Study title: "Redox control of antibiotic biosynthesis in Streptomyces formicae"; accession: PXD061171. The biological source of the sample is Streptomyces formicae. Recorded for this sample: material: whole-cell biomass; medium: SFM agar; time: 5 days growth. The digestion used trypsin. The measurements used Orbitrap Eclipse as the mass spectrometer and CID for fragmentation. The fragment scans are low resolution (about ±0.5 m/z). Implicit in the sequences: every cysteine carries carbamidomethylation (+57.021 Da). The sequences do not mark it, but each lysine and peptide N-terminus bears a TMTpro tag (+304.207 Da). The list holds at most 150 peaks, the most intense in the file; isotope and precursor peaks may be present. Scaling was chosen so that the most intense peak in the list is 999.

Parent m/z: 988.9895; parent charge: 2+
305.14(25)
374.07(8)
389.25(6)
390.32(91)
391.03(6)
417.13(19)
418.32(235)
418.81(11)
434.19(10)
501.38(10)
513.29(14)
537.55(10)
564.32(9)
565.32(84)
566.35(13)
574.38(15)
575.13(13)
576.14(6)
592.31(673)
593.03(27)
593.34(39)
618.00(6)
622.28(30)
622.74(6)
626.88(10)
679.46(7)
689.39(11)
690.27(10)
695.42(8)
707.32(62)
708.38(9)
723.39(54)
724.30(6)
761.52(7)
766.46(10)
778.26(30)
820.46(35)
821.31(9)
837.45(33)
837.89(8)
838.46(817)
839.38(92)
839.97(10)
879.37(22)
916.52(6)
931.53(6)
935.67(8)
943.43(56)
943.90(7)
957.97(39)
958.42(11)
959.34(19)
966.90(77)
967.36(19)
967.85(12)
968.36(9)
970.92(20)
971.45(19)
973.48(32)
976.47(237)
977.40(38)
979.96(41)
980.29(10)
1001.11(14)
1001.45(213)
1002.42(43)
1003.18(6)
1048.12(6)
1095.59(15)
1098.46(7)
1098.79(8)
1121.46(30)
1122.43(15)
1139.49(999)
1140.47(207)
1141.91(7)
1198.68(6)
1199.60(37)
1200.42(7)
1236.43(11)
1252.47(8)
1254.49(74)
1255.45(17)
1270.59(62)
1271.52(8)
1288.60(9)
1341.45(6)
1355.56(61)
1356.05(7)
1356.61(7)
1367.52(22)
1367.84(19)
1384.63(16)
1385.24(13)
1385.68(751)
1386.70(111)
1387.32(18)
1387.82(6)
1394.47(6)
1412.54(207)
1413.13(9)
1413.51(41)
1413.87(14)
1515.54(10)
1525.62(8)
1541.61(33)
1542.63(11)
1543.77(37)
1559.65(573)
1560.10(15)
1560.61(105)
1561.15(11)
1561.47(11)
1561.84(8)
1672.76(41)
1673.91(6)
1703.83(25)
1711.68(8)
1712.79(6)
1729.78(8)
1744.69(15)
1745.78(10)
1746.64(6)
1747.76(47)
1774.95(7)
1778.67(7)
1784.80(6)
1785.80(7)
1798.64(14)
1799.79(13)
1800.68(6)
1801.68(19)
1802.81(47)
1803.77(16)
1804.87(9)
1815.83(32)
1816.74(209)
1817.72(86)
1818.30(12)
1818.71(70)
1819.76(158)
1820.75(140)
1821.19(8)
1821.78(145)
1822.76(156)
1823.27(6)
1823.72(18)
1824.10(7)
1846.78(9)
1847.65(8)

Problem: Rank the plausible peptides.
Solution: IFGTDYPTADGTCVR
Probability: 99%
Competing matches: none

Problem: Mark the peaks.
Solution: y10 (1139.49), b5 (838.46), b10 (1385.68), y5 (592.31), y14 (1559.65), y9 (976.47), b1 (418.32), b6 (1001.45), y10 isotope (1140.47), y13 (1412.54), b10 isotope (1386.70), b5 isotope (839.38), a1 (390.32), b2 (565.32), y11 (1254.49), b9 (1270.59), y6 (707.32), y12 (1355.56), b4 (723.39), b14 (1802.81), b6 isotope (1002.42), parent-H2O++ (979.96), y9 isotope (977.40), b12 (1543.77), b8 (1199.60), b5-H2O (820.46), y14-H2O (1541.61), a6 (973.48), y7 (778.26), b3 (622.28), y10-H2O (1121.46), b13 (1703.83), b10-H2O (1367.52), y8 (879.37), y11 isotope (1255.45), b14 isotope (1803.77), b2 isotope (566.35), b5-H2O isotope (821.31), y6 isotope (708.38), b9 isotope (1271.52), b8 isotope (1200.42), b4 isotope (724.30)

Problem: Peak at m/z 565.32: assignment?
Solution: Ion: b2. m/z: 565.32. Corresponds to the first 2 residues (IF), charge 1+.

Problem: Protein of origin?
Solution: UDP-glucose 4-epimerase (KY5_0697c, A0A291Q2J6), residues 203 to 217.

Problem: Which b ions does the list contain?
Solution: b1, b2, b3, b4, b5, b6, b8, b9, b10, b12, b13 and b14.

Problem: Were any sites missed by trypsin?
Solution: No.